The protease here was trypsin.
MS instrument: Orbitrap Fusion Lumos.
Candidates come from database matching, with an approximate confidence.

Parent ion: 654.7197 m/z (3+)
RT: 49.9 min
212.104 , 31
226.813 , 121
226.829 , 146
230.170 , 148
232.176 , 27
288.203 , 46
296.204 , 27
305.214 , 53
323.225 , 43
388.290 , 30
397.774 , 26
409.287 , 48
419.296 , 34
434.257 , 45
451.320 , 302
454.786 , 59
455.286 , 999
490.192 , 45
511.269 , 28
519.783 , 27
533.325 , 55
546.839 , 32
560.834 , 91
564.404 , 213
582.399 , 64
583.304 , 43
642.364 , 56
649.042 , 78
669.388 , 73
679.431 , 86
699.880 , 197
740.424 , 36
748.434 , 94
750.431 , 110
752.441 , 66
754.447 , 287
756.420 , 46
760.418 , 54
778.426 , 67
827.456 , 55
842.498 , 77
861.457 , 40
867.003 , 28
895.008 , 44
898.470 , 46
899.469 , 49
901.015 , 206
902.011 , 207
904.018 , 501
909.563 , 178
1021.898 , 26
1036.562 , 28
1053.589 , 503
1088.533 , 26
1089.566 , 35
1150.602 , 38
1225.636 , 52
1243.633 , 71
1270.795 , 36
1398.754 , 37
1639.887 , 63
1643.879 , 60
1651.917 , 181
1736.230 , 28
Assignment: (tmtpro)-K(tmtpro)GDPNYDIK(tmtpro)
Confidence: firm, 99%
Theoretical neutral mass: 1961.1404 Da
Error: -1.6 ppm
Bond coverage: 7 of 8
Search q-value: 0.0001
Order not shown by the fragments: P4-N5
Peak identities: int PN = 212.10, whole tag = 305.21, b2^2+ = 397.77, y1 = 451.32, b3^2+ = 455.29, int DPNY = 490.19, b5^2+ = 560.83, y2 = 564.40, b6^2+ = 642.36, precursor-NH3^3+ = 649.04, y3 = 679.43, b7^2+ = 699.88, b8^2+ = 756.42, y4 = 842.50, b3 = 909.56, y6-NH3 = 1036.56, y6 = 1053.59, y7-H2O = 1150.60, y8 = 1225.64, b7 = 1398.75